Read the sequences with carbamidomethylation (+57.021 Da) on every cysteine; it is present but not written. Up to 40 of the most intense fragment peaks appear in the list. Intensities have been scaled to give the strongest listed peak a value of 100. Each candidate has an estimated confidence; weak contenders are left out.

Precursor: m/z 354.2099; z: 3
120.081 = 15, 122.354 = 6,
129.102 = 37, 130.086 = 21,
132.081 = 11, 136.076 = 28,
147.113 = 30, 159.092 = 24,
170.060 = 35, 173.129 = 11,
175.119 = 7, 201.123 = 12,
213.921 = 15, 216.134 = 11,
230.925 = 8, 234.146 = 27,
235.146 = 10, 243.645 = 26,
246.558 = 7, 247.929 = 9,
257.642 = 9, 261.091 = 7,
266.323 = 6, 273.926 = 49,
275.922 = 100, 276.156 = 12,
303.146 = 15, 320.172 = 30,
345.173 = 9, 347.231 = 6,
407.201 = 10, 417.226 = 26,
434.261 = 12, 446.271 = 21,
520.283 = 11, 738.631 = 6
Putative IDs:
  YRPPLSLSK | very strong, 99%
Theoretical neutral mass: 1059.6077 Da; Precursor error: +0.2 ppm; Explained intensity: 37%; Bonds covered: 7 of 8; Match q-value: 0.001; Neutral mass: 1059.608 Da
Fragment ions:
129.102 → y1-H2O
320.172 → b2
147.113 → y1
136.076 → Imm-Y
234.146 → y2
417.226 → b3
130.086 → y1-NH3
303.146 → b2-NH3
434.261 → y4
216.134 → y2-H2O
257.642 → b4++
347.231 → y3

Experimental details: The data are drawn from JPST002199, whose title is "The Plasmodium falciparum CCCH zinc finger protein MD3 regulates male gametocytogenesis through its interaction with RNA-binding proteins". The sample: organism: Plasmodium falciparum. The enzyme used for digestion was trypsin. The data were collected using HCD fragmentation.